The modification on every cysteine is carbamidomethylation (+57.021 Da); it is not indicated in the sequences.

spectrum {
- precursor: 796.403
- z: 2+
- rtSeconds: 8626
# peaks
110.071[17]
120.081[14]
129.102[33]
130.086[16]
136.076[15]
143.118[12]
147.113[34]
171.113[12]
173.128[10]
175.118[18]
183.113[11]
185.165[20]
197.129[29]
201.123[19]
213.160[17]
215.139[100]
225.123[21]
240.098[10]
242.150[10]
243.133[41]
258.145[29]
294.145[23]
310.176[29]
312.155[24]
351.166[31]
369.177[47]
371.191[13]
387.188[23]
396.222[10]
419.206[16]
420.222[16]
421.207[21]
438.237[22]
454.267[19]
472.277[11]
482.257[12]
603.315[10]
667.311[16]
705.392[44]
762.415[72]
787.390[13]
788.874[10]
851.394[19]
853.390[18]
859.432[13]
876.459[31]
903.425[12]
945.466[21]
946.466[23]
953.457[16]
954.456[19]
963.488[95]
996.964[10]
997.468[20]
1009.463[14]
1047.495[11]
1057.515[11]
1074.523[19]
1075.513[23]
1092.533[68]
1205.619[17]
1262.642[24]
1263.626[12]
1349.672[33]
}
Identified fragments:
y1-H2O+	129.102
y1-NH3+	130.086
Imm-Y	136.076
int(GL-CO)	143.118
y1+	147.113
int(GL)	171.113
int(LS-CO)	173.128
int(LS-H2O)	183.113
int(LS)	201.123
a2+	215.139
b2-H2O+	225.123
int(LQ)	242.150
b2+	243.133
int(LSG)	258.145
y2+	310.176
b3-H2O+	312.155
b4-H2O+	369.177
b4+	387.188
int(PGLQ)	396.222
y3-H2O+	420.222
y3-NH3+	421.207
y3+	438.237
y11++	603.315
y6+	705.392
y7+	762.415
p-H2O++	787.390
y8-NH3+	859.432
y8+	876.459
y9-NH3+	946.466
y9+	963.488
y10-H2O+	1074.523
y10-NH3+	1075.513
y10+	1092.533
y11+	1205.619
y12+	1262.642
y13+	1349.672
Candidate sequences:
  ELSGLESNGPGLQYK, 99%
Molecular formula: C69H110N18O25 | Backbone bonds with an ion: 11 of 14 | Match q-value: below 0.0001 | Organism: Danio rerio

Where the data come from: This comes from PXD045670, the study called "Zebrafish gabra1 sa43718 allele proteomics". Derived from Danio rerio. TCA precipitation, PreOmics iST tryptic digestion, C18 nanoLC (180 min gradient), Q Exactive Plus DDA top10 positive mode, label-free spectral counts. Sample conditions: material: whole brain homogenate. Cleavage enzyme: trypsin.